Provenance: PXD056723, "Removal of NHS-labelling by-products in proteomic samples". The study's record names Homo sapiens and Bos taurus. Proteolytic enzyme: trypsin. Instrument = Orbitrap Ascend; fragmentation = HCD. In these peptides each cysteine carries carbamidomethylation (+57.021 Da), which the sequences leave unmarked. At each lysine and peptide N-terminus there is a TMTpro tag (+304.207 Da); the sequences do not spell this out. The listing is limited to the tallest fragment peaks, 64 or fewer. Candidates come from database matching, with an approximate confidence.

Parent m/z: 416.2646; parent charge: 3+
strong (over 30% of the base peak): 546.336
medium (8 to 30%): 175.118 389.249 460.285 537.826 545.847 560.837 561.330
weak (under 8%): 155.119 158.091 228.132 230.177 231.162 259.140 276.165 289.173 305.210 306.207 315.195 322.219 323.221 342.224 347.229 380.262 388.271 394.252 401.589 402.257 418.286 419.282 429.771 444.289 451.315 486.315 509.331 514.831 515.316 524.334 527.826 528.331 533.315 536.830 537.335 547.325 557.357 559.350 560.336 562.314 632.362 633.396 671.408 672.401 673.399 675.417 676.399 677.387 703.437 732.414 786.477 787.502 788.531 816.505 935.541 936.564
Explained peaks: y1 at 175.118, y2 at 276.165, y3 at 389.249, y4 at 460.285, y5 at 559.350, y6 at 673.399, y7 at 786.477, b1++ at 231.162, b4 at 787.502, b4++ at 394.252, b5++ at 429.771, b6++ at 486.315, b7++ at 536.830, y1-NH3 at 158.091, y2-NH3 at 259.140, b3-NH3 at 671.408, b7-H2O++ at 527.826, b7-NH3++ at 528.331, whole tag at 305.210
Hits:
1) RLNVALTR 0.98
Modifications: only the fixed ones | Monoisotopic mass: 1245.7842 Da | Explained intensity: 31% | Bond coverage: 7 of 7 | Residues the ladder does not order: none